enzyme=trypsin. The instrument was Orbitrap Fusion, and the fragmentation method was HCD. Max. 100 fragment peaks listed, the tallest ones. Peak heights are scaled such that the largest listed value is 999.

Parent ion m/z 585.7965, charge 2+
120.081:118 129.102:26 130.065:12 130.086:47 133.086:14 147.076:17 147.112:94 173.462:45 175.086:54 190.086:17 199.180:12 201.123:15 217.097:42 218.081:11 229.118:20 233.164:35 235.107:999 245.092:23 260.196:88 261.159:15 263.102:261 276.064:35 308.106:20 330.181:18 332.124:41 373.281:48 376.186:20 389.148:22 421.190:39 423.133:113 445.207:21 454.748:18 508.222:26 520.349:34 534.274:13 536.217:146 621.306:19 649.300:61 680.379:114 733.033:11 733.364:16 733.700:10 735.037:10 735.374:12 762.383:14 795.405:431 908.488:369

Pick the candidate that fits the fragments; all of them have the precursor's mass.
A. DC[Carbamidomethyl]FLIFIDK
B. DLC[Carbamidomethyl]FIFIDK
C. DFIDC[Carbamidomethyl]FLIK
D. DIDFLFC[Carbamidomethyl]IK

DFIDC[Carbamidomethyl]FLIK, choice C.

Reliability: 99%
Peak identities: 120.081: immonium F | 129.102: y1-H2O | 130.086: y1-NH3 | 147.112: y1 | 201.123: internal ID-CO | 229.118: internal ID | 233.164: internal FI-CO | 235.107: a2 | 245.092: b2-H2O | 260.196: y2 | 261.159: internal FI | 263.102: b2 | 276.064: internal DC[Carbamidomethyl] | 308.106: internal C[Carbamidomethyl]F | 373.281: y3 | 376.186: b3 | 389.148: internal IDC[Carbamidomethyl] | 421.190: internal C[Carbamidomethyl]FL | 423.133: internal DC[Carbamidomethyl]F | 454.748: y7++ | 520.349: y4 | 534.274: internal C[Carbamidomethyl]FLI | 536.217: internal FIDC[Carbamidomethyl] | 680.379: y5 | 795.405: y6 | 908.488: y7